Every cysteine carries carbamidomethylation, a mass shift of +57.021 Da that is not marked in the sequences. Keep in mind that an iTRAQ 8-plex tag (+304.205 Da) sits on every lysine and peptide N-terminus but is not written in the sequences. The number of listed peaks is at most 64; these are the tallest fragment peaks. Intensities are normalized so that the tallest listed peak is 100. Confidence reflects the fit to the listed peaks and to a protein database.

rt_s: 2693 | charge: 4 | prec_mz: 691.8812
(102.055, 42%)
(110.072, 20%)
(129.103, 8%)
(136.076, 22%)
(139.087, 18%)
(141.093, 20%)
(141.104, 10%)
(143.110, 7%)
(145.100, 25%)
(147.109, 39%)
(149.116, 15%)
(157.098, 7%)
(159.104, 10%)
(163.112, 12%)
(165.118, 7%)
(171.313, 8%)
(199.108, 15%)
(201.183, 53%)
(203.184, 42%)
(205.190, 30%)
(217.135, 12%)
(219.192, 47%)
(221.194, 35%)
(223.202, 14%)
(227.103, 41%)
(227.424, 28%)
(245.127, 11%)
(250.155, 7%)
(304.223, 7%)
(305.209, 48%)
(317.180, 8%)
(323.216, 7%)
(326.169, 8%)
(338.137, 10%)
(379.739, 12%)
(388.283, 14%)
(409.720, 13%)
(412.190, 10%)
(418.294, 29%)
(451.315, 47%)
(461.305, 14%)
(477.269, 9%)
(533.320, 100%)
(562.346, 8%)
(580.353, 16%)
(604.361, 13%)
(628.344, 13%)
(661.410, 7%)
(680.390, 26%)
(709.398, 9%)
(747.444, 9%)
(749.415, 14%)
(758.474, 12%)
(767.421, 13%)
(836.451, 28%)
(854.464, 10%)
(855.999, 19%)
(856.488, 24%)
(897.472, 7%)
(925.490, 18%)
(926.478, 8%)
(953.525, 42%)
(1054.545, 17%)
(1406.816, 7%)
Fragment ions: 451.315 -> y1 +K | 580.353 -> y2 +E | 709.398 -> y3 +E | 856.488 -> y4 +F | 953.525 -> y5 +P | 477.269 -> y5^2 | 855.999 -> y9^2 | 418.294 -> b1 +L | 533.320 -> b2 +D | 680.390 -> b3 +F | 767.421 -> b4 +S | 854.464 -> b5 +S | 925.490 -> b6 +A | 1054.545 -> b7 +E | 562.346 -> y2-H2O | 749.415 -> b4-H2O | 836.451 -> b5-H2O | 326.169 -> internal-PEV | 758.474 -> internal-PEVK | 102.055 -> Imm-E | 305.209 -> whole tag
Proposed sequence: LDFSSAEPEVKPFEEK (very high)
Mods: only the fixed ones
Theoretical neutral mass: 2763.5099 Da
Intensity explained: 43%
Cleavages seen: 12 of 15
Measured neutral mass: 2763.496 Da

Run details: The sample originates from Capra hircus. Sample details: strain: Anhui white goat; material: ovary; itraq mix: prepubertal and pubertal ovaries. Proteins were subjected to digestion with trypsin. The mass spectrometer used for acquisition was Q Exactive HF.